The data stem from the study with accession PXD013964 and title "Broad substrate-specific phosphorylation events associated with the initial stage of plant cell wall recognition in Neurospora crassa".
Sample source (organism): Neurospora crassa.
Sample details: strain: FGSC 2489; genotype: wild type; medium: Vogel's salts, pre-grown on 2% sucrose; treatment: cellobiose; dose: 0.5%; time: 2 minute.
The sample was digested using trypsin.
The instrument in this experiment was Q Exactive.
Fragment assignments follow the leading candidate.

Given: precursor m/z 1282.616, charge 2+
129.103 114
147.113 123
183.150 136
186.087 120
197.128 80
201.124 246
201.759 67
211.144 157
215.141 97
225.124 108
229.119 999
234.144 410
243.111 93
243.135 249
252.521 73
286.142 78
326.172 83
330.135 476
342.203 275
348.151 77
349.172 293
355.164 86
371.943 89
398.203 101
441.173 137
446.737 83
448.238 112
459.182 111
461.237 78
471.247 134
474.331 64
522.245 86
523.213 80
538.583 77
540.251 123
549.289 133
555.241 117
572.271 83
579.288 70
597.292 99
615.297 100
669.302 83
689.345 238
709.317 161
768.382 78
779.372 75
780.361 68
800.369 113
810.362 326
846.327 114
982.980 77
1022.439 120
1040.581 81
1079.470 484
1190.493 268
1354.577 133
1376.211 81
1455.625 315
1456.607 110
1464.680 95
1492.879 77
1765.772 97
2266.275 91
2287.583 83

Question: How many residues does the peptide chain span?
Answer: Residues: 24.

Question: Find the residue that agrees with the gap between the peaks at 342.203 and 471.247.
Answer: Measured gap 129.044 versus residue mass 129.043: a match to glutamate (E).

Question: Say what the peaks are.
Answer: y1 +K 147.113; y2 +S 234.144; y3 +D 349.172; y4 +V 448.238; y5 +T 549.289; y6 +C[Carbamidomethyl] 709.317; y7 +T 810.362; y9 +PD 1022.439; y10 +G 1079.470; y12 +FQ 1354.577; y13 +T 1455.625; b2 +VE 229.119; b3 +I 342.203; b4 +E 471.247; b6 +SG 615.297; b8 +GQ 800.369; y1-H2O 129.103; y11-NH3 1190.493; b6-H2O 597.292; a2 201.124; int. PI-CO 183.150; int. GQ 186.087; int. PI 211.144; int. EI-H2O 225.124; int. EI 243.135

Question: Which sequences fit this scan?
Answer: VEIESGGQPIVTFQGPDTC[Carbamidomethyl]TVDSK
Assignment confidence: 0.99

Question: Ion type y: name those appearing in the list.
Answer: y1, y2, y3, y4, y5, y6, y7, y9, y10, y12 and y13.

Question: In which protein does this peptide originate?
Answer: Kinesin heavy chain (kin, P48467), residues 20 to 43.

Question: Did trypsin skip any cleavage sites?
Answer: None present.

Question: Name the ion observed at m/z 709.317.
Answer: The ion y6 accounts for m/z 709.317: the last 6 residues (CTVDSK), charge 1+.